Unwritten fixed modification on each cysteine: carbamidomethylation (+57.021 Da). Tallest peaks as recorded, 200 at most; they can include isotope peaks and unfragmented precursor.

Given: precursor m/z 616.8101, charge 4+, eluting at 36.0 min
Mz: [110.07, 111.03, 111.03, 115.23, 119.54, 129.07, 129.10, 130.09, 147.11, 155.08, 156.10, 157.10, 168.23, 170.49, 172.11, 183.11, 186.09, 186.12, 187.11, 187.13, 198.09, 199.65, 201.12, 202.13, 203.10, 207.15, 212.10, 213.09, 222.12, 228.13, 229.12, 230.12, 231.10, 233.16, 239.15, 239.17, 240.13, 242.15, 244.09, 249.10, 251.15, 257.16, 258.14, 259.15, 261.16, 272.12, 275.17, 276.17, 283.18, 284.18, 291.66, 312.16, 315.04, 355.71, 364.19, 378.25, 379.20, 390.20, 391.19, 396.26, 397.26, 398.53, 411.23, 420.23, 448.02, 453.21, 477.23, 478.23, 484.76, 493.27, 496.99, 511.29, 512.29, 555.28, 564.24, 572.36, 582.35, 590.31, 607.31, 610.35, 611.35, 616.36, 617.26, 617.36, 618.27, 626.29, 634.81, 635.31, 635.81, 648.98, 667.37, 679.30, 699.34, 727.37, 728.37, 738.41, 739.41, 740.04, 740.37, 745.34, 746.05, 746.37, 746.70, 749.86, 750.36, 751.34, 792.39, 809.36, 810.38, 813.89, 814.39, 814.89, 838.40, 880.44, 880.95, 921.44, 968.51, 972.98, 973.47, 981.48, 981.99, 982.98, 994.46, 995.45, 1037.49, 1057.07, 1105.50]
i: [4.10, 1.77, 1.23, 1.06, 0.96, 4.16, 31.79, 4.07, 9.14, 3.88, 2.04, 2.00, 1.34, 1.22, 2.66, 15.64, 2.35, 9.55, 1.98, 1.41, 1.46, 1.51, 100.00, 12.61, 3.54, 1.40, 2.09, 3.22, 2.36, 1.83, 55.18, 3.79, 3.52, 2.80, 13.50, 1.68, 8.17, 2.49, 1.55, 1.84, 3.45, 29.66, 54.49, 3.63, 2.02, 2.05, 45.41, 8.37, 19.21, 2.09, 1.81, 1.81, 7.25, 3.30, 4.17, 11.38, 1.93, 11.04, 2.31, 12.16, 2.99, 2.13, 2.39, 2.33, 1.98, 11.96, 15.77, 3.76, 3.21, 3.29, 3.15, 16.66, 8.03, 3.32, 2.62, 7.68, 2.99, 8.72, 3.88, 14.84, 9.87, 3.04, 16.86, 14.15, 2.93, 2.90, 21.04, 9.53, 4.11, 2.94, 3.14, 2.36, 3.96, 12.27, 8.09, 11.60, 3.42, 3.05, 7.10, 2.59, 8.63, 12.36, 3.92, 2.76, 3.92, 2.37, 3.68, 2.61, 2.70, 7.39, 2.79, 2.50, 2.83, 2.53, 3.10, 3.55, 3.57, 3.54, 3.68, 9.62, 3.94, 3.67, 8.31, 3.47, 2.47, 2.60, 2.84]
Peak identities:
mz,ion
147.11,y1 +K
275.17,y2 +Q
390.20,y3 +N[+0.9840]
477.23,y4 +S
590.31,y5 +I
727.37,y6 +H
364.19,y6++
968.51,y8 +LQ
484.76,y8++
634.81,y11++ +GQD
699.34,y12++ +E
749.86,y13++ +T
813.89,y15++ +GA
746.05,y21+++
229.12,b2 +VE
511.29,b5 +PGK
129.10,y1-H2O
130.09,y1-NH3
257.16,y2-H2O
258.14,y2-NH3
838.40,y7-NH3
626.29,y11-NH3++
493.27,b5-H2O
411.23,b8-NH3++
201.12,a2
129.07,internal GA
155.08,internal PG
157.10,internal VG
186.09,internal GQ
186.12,internal GK
203.10,internal TE-CO
213.09,internal TE-H2O
228.13,internal VGA
231.10,internal TE
242.15,internal LQ
244.09,internal QD
251.15,internal HI
272.12,internal DVG
283.18,internal PGK
396.26,internal PGKL
453.21,internal HISN[+0.9840]
610.35,internal PGKLDV
110.07,imm(H)
187.13,internal GK isotope
202.13,a2 isotope
230.12,b2 isotope
259.15,y2-NH3 isotope
276.17,y2 isotope
284.18,internal PGK isotope
397.26,internal PGKL isotope
478.23,y4 isotope
512.29,b5 isotope
611.35,internal PGKLDV isotope
635.31,y11++ isotope
635.81,y11++ 2nd isotope
728.37,y6 isotope
746.37,y21+++ isotope
746.70,y21+++ 2nd isotope
814.39,y15++ isotope
ID: VEPGKLDVGATEGQDLQHISN[+0.9840]QK (prob. 98%)
PTMs: deamidation on N21 | Molecular formula: C104H170N30O39 | Backbone bonds with an ion: 13 of 22 | Source protein: Aspartate-rich protein 1 (DRICH1, Q6PGQ1) | Residues: 44-66 | Organism: Homo sapiens | Order taken from the database: V1-E2, P3-K5, L6-V8, G9-A10, G13-D15, L16-Q17

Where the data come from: Sample from Homo sapiens. Frag. method: HCD.